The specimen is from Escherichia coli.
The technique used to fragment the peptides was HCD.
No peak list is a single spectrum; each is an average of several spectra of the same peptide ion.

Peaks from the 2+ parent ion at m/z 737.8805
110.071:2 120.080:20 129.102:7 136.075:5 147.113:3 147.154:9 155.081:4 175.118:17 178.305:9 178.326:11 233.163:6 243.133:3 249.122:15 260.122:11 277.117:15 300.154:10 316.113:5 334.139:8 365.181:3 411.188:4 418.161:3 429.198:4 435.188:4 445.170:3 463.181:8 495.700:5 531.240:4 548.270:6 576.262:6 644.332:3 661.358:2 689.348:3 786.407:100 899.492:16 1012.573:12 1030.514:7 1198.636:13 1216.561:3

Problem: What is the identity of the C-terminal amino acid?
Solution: Arginine, i.e. R.

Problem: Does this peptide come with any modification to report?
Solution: No, none to report.

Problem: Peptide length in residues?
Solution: A total of 13 residues.

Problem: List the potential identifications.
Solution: FEGELIPASQIDR [0.99]

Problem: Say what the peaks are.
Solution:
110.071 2 none
120.080 20 immonium F
129.102 7 none
136.075 5 none
147.113 3 none
147.154 9 none
155.081 4 none
175.118 17 y1
178.305 9 none
178.326 11 none
233.163 6 none
243.133 3 internal EL
249.122 15 a2
260.122 11 none
277.117 15 b2
300.154 10 internal GEL
316.113 5 internal EGE
334.139 8 b3
365.181 3 none
411.188 4 none
418.161 3 none
429.198 4 internal EGEL
435.188 4 a4
445.170 3 b4-18
463.181 8 b4
495.700 5 none
531.240 4 none
548.270 6 a5
576.262 6 b5
644.332 3 none
661.358 2 a6
689.348 3 b6
786.407 100 b7
899.492 16 y8
1012.573 12 y9
1030.514 7 none
1198.636 13 y11
1216.561 3 none